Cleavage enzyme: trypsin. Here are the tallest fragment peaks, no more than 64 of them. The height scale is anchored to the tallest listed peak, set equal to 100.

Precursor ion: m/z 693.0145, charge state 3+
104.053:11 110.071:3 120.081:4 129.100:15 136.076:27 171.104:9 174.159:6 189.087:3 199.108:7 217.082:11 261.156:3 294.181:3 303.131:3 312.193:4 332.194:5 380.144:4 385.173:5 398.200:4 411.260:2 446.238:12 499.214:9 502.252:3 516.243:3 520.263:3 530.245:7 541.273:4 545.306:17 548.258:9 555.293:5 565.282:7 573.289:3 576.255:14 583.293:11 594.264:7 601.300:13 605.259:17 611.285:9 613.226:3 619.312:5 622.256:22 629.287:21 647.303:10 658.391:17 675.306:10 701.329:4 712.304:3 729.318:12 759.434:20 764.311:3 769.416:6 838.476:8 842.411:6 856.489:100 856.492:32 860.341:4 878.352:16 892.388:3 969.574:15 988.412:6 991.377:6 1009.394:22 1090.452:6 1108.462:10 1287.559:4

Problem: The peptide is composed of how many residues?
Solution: The peptide is 20 residues long.

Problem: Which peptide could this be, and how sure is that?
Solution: TDYPGTENMVIPTIVNAGGK
Reliability: 0.99

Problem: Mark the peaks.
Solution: imm(M) 104.053, imm(Y) 136.076, a2 189.087, int PT 199.108, b2 217.082, y3 261.156, int IPT-18 294.181, int IPT 312.193, y4 332.194, b3 380.144, int PGTE 385.173, int VIPT 411.260, y5 446.238, int PGTEN 499.214, y6 545.306, y7 658.391, y8 759.434, b7 764.311, y9-18 838.476, y9 856.489, b8-18 860.341, b8 878.352, y10 969.574, b9-18 991.377, b9 1009.394, b10-18 1090.452, b10 1108.462

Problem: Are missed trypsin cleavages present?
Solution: The peptide contains none.

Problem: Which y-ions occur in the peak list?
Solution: y3, y4, y5, y6, y7, y8, y9 and y10.

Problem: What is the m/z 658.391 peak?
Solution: Identity of m/z 658.391: y7 - the last 7 residues (IVNAGGK), charge 1+.

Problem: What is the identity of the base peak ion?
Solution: Assignment for m/z 856.489: y9, i.e. the last 9 residues (PTIVNAGGK), charge 1+.